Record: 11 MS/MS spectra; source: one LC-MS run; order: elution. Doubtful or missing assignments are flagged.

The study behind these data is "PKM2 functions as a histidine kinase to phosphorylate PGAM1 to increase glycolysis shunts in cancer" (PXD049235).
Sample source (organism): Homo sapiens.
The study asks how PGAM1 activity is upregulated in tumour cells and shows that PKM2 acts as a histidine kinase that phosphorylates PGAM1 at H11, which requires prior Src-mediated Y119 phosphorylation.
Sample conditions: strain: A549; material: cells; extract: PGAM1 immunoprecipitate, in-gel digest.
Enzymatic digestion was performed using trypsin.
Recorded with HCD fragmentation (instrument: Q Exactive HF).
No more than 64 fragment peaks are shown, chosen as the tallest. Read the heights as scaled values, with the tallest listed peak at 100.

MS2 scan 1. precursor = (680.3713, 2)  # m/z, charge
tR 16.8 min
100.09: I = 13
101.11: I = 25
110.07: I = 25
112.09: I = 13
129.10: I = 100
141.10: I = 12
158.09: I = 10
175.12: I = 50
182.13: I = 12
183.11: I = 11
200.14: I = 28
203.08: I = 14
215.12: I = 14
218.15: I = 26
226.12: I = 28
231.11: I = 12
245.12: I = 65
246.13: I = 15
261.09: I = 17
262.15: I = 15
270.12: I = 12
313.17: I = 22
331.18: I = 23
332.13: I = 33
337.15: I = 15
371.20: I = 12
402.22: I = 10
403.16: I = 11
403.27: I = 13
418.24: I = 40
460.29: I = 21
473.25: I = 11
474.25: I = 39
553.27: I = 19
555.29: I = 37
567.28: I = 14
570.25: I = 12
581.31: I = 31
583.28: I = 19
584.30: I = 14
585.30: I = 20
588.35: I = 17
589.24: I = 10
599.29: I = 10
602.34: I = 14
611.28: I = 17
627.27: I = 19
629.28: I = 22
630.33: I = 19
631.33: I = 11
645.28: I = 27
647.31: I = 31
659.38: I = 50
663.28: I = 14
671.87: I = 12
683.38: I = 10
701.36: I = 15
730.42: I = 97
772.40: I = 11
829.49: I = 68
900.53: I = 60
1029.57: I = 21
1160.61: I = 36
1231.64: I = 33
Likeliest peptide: KAMEAVAAQGK[Carbamidomethyl]AK
Match confidence: fairly confident, 90%
Could also be: none in contention
Ions assigned:
218.15: y2
403.27: y3
460.29: y4
588.35: y5
659.38: y6
730.42: y7
829.49: y8
900.53: y9
1029.57: y10
1160.61: y11
1231.64: y12
200.14: b2
331.18: b3
630.33: b6
701.36: b7
772.40: b8
129.10: y1-H2O
182.13: b2-H2O
183.11: b2-NH3
313.17: b3-H2O
101.11: a1
602.34: a6
332.13: int AME
371.20: int QGK[Carbamidomethyl]
403.16: int AMEA

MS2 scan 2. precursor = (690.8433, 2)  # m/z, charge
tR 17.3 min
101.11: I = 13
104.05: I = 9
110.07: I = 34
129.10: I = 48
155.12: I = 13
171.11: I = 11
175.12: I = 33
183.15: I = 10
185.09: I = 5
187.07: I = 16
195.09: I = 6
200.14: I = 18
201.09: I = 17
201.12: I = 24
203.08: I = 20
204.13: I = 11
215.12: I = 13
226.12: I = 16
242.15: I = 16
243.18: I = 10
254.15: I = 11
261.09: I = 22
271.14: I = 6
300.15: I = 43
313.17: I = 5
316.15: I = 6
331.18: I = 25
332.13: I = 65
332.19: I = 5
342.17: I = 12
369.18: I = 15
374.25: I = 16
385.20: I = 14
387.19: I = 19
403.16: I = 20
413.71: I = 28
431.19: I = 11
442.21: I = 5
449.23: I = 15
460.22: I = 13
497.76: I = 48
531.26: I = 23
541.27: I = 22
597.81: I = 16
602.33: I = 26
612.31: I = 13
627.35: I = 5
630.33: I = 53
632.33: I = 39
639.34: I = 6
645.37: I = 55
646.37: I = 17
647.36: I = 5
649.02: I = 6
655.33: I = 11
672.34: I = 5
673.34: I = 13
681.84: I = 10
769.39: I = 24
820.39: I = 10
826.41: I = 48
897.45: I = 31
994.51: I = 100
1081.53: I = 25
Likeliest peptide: ADLSPAGHEEAKR
Match confidence: confident, 99%
Could also be: none in contention
Ions assigned:
175.12: y1
374.25: y3
632.33: y5
769.39: y6
385.20: y6²⁺
826.41: y7
413.71: y7²⁺
897.45: y8
449.23: y8²⁺
994.51: y9
497.76: y9²⁺
1081.53: y10
541.27: y10²⁺
597.81: y11²⁺
655.33: y12²⁺
187.07: b2
300.15: b3
387.19: b4
369.18: b4-H2O
681.84: p-H2O²⁺
185.09: int SP
195.09: int GH
200.14: int AK
201.09: int EA
201.12: int LS
226.12: int PAG
316.15: int DLS
101.11: imm(K)
110.07: imm(H)

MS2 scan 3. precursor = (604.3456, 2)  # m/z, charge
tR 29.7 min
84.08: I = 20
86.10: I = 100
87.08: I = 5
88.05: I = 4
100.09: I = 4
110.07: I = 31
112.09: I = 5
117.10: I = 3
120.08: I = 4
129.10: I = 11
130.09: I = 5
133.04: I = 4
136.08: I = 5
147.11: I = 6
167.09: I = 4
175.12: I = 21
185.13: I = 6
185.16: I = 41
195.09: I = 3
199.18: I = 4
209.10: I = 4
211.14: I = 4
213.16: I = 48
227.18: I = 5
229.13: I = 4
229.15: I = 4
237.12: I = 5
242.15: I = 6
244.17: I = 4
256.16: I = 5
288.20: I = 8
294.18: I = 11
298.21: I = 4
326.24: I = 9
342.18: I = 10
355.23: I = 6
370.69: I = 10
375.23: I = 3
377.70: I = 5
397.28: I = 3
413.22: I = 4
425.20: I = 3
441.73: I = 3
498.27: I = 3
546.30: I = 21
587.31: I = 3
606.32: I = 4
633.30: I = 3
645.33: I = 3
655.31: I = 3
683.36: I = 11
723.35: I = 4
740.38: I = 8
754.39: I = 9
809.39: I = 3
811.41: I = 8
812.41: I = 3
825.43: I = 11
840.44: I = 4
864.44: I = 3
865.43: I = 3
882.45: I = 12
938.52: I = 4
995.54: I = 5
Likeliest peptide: VLIAAH[Carbamidomethyl]GNSLR
Match confidence: doubtful, 35%
Could also be: VIIAAH[Carbamidomethyl]GNSLR (doubtful, 35%); none of these (doubtful, 30%)
Ions assigned, taking the likeliest candidate:
175.12: y1
288.20: y2
375.23: y3
546.30: y5
740.38: y6
370.69: y6²⁺
811.41: y7
882.45: y8
441.73: y8²⁺
995.54: y9
498.27: y9²⁺
213.16: b2
326.24: b3
397.28: b4
723.35: y6-NH3
864.44: y8-H2O
865.43: y8-NH3
185.16: a2
185.13: int IA
199.18: int LI-CO
227.18: int LI
256.16: int IAA
298.21: int LIA
86.10: imm(L/I)
110.07: imm(H)
112.09: imm(R-NH3)

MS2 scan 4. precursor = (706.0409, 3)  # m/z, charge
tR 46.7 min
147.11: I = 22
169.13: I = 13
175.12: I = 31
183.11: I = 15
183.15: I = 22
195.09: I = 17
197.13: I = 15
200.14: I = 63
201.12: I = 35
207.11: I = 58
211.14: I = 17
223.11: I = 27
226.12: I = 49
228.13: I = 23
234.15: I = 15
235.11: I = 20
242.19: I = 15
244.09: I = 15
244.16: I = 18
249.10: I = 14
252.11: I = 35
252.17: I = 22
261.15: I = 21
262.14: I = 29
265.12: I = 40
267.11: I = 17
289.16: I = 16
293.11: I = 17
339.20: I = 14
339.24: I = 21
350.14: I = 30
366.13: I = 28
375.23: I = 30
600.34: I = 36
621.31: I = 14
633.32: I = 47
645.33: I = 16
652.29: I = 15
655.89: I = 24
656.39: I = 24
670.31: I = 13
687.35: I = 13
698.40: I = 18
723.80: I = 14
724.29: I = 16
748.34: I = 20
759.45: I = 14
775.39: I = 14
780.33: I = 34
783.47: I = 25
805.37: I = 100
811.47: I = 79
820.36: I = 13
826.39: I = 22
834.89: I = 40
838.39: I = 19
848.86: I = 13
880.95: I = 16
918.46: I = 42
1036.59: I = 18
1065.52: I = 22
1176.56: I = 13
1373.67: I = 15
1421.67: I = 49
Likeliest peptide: NLKPIKPMQFLGDEETVR as its M+1 isotope
Match confidence: leaning, 75%
Could also be: none of these (doubtful, 25%)
Ions assigned:
175.12: y1
633.32: y5
748.34: y6
805.37: y7
918.46: y8
1065.52: y9
1421.67: y12
775.39: y13²⁺
228.13: b2
655.89: b11²⁺
1176.56: y10-NH3
339.20: b3-NH3
200.14: a2
339.24: int LKP
656.39: b11²⁺ iso1

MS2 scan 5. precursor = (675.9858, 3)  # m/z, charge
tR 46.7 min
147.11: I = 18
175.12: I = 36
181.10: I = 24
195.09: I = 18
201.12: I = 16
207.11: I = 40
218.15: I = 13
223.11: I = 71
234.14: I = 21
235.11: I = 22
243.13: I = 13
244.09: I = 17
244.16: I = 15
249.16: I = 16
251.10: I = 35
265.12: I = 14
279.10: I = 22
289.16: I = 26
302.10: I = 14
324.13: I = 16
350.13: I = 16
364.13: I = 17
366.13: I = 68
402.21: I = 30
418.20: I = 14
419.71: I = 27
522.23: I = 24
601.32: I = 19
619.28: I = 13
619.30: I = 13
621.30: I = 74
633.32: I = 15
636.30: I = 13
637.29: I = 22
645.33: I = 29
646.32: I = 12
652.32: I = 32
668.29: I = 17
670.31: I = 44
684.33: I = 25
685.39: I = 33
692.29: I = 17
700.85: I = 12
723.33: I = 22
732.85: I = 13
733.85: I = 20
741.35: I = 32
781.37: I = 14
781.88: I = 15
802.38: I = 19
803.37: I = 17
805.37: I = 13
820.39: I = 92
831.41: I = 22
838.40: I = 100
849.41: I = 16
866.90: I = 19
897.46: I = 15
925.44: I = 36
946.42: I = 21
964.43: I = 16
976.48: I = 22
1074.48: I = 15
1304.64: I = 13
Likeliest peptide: RYADLTEDQLPSC[Carbamidomethyl]ESLK as its M+1 isotope
Match confidence: tentative, 40%
Could also be: RYADLTEDQ[Deamidated]LPSC[Carbamidomethyl]ESLK (doubtful, 20%); none of these (tentative, 40%)
Ions assigned, taking the likeliest candidate:
147.11: y1
636.30: y5
723.33: y6
820.39: y7
849.41: b7
964.43: b8
619.28: y5-NH3
802.38: y7-H2O
803.37: y7-NH3
601.32: b5-H2O
831.41: b7-H2O
946.42: b8-H2O
1074.48: b9-H2O

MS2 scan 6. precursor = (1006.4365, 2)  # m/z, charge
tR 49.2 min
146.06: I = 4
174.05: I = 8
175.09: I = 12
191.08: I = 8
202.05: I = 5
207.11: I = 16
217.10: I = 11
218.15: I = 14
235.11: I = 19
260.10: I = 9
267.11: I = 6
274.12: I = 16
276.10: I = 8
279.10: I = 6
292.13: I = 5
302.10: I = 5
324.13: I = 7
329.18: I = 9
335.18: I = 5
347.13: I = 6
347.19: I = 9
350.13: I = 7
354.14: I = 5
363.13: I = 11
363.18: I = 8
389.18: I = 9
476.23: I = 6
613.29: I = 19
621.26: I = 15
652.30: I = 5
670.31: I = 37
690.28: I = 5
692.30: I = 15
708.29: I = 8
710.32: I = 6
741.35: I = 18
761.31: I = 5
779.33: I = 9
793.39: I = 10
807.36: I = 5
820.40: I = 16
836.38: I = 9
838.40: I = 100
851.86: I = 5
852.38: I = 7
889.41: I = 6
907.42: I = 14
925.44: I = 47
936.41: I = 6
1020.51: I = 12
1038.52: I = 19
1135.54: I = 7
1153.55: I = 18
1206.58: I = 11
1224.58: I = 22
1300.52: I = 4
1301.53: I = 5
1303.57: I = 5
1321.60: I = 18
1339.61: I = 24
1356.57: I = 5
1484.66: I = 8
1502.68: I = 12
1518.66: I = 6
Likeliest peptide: FSGW[Dioxidation]YDADLSPAGHEEAK
Match confidence: fairly confident, 90%
Could also be: none in contention
Ions assigned:
218.15: y2
347.19: y3
476.23: y4
613.29: y5
670.31: y6
741.35: y7
838.40: y8
925.44: y9
1038.52: y10
1153.55: y11
1224.58: y12
1339.61: y13
1502.68: y14
235.11: b2
292.13: b3
329.18: y3-H2O
652.30: y6-H2O
820.40: y8-H2O
907.42: y9-H2O
1020.51: y10-H2O
1135.54: y11-H2O
1206.58: y12-H2O
1321.60: y13-H2O
1484.66: y14-H2O
851.86: y15-H2O²⁺
217.10: b2-H2O
274.12: b3-H2O
207.11: a2
267.11: int HE
276.10: int GW[Dioxidation]
279.10: int YD
302.10: int DAD
324.13: int GHE
350.13: int YDA
363.13: int SGW[Dioxidation]
363.18: int PAGH
621.26: int PAGHEE

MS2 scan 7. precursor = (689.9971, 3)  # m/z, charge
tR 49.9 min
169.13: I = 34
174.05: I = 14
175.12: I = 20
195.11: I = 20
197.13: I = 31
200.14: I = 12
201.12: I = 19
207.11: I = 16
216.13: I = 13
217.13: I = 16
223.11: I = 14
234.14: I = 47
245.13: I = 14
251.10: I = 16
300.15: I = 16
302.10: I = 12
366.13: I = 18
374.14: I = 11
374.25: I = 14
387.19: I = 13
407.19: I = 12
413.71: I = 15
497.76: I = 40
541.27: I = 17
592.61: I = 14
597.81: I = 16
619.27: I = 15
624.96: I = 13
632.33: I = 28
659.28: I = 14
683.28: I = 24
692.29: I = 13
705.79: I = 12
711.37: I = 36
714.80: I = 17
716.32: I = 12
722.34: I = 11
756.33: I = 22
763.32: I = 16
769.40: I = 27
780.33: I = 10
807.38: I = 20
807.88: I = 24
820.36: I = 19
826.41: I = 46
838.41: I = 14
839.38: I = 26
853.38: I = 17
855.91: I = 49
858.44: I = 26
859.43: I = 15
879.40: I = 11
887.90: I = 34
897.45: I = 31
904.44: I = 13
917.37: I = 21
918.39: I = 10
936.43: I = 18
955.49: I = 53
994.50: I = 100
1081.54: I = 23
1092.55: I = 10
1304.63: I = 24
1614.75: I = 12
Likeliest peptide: VPPPPM[Oxidation]EPDHPFYSNISK
Match confidence: fairly confident, 95%
Could also be: none in contention
Ions assigned:
234.14: y2
711.37: y6
858.44: y7
955.49: y8
1092.55: y9
1304.63: y11
839.38: y14²⁺
887.90: y15²⁺
936.43: y16²⁺
197.13: b2
216.13: y2-H2O
807.38: y14-CH4SO²⁺
855.91: y15-CH4SO²⁺
879.40: y15-NH3²⁺
904.44: y16-CH4SO²⁺
169.13: a2
374.14: int PM[Oxidation]E
807.88: y14-CH4SO²⁺ iso1

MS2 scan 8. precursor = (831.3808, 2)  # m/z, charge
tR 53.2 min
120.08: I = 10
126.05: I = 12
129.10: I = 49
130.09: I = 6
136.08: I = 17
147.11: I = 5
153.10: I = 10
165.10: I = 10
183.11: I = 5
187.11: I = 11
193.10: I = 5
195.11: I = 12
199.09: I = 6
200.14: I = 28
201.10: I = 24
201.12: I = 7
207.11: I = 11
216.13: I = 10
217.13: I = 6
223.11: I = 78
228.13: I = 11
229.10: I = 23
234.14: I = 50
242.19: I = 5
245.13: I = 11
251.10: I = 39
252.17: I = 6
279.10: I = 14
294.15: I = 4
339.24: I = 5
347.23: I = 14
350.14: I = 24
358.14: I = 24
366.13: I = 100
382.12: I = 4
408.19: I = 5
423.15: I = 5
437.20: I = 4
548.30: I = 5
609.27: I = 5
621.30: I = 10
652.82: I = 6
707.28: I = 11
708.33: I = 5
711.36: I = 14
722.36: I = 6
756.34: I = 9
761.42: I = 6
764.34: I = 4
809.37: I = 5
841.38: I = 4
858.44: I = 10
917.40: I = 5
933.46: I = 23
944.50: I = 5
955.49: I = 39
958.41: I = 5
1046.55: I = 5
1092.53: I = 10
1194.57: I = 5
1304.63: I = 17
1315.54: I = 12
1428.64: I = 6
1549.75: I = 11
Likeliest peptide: PMEPDHPFYSNISK
Match confidence: confident, 99%
Could also be: none in contention
Ions assigned:
147.11: y1
234.14: y2
347.23: y3
548.30: y5
711.36: y6
858.44: y7
955.49: y8
1092.53: y9
1304.63: y11
652.82: y11²⁺
229.10: b2
358.14: b3
707.28: b6
1315.54: b11
129.10: y1-H2O
130.09: y1-NH3
216.13: y2-H2O
708.33: y12-H2O²⁺
201.10: a2
350.14: int PDH
408.19: int PFY
609.27: int PFYSN
120.08: imm(F)
136.08: imm(Y)

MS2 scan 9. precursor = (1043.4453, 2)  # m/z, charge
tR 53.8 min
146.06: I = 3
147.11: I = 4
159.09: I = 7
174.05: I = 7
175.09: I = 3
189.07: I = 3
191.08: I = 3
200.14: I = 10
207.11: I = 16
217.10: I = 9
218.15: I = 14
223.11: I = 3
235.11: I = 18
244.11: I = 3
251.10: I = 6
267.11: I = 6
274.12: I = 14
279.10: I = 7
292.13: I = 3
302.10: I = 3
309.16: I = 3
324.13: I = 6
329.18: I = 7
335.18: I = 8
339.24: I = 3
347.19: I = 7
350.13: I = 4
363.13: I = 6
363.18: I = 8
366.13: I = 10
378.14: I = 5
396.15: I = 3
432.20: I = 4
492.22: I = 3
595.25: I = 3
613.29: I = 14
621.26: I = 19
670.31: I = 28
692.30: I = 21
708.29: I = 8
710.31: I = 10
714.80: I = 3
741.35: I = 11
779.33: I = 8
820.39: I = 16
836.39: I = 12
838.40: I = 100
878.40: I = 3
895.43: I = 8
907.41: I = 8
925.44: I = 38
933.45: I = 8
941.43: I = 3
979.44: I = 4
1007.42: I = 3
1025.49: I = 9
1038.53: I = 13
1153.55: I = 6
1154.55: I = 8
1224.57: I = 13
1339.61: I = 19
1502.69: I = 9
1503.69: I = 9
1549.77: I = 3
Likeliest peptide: FSC[Carbamidomethyl]WYDADLSPAGHEEAK as its M+3 isotope
Match confidence: confident, 99%
Could also be: none in contention
Ions assigned:
147.11: y1
218.15: y2
347.19: y3
613.29: y5
670.31: y6
741.35: y7
838.40: y8
925.44: y9
1038.53: y10
1153.55: y11
1224.57: y12
1339.61: y13
1502.69: y14
235.11: b2
200.14: y2-H2O
329.18: y3-H2O
820.39: y8-H2O
907.41: y9-H2O
217.10: b2-H2O
207.11: a2
251.10: int YD-CO
267.11: int HE
279.10: int YD
302.10: int DAD
324.13: int GHE
350.13: int YDA
363.18: int PAGH
378.14: int HEE-H2O
396.15: int HEE
492.22: int PAGHE
621.26: int PAGHEE
159.09: imm(W)
1154.55: y11 iso1
1503.69: y14 iso1

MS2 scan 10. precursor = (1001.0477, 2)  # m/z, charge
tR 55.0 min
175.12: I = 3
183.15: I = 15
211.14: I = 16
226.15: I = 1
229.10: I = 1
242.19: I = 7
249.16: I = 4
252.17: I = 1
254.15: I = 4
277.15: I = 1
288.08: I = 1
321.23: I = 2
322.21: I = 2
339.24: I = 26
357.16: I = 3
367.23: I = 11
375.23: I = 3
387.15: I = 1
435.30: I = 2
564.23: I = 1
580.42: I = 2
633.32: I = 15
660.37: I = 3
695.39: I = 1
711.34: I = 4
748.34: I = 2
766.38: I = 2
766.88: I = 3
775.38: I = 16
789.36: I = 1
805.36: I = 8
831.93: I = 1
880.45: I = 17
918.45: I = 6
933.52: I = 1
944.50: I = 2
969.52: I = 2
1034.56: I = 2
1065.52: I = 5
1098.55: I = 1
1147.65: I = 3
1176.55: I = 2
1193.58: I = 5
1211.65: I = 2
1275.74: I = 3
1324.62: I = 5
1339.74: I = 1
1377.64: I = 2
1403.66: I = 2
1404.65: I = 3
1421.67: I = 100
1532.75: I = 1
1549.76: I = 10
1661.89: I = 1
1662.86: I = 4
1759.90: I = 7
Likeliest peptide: LKPIKPMQFLGDEETVR
Match confidence: confident, 99%
Could also be: none in contention
Ions assigned:
175.12: y1
375.23: y3
633.32: y5
748.34: y6
805.36: y7
918.45: y8
1065.52: y9
1193.58: y10
1324.62: y11
1421.67: y12
711.34: y12²⁺
1549.76: y13
775.38: y13²⁺
1662.86: y14
831.93: y14²⁺
1759.90: y15
880.45: y15²⁺
944.50: y16²⁺
242.19: b2
339.24: b3
580.42: b5
1176.55: y10-NH3
1403.66: y12-H2O
1404.65: y12-NH3
1532.75: y13-NH3
766.38: y13-H2O²⁺
766.88: y13-NH3²⁺
321.23: b3-H2O
322.21: b3-NH3
435.30: b4-NH3
183.15: int PI-CO
211.14: int PI
226.15: int KP
229.10: int PM
357.16: int PMQ
695.39: int PIKPMQ

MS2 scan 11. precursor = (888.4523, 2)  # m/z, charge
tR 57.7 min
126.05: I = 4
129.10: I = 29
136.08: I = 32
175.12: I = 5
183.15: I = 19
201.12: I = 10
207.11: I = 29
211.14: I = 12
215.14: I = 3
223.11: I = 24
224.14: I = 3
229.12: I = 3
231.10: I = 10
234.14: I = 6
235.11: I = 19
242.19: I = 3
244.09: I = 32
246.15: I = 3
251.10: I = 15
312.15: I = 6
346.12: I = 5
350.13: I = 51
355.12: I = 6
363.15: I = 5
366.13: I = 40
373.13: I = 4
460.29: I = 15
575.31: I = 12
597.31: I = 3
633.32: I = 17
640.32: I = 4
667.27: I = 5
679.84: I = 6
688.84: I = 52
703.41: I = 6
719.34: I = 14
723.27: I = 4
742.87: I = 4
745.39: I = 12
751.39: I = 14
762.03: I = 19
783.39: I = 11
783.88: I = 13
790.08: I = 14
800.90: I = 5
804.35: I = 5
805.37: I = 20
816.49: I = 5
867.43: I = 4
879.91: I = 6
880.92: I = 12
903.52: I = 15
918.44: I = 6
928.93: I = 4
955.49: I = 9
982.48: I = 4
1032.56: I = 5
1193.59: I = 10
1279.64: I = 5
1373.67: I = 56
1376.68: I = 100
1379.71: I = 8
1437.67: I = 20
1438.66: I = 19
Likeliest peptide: PIKPM[Oxidation]QFLGDEETVR
Match confidence: confident, 98%
Could also be: none in contention
Ions assigned:
175.12: y1
633.32: y5
805.37: y7
918.44: y8
1193.59: y10
1437.67: y12
719.34: y12²⁺
783.39: y13²⁺
211.14: b2
1373.67: y12-CH4SO
751.39: y13-CH4SO²⁺
742.87: b13-H2O²⁺
183.15: a2
783.88: y13²⁺ iso1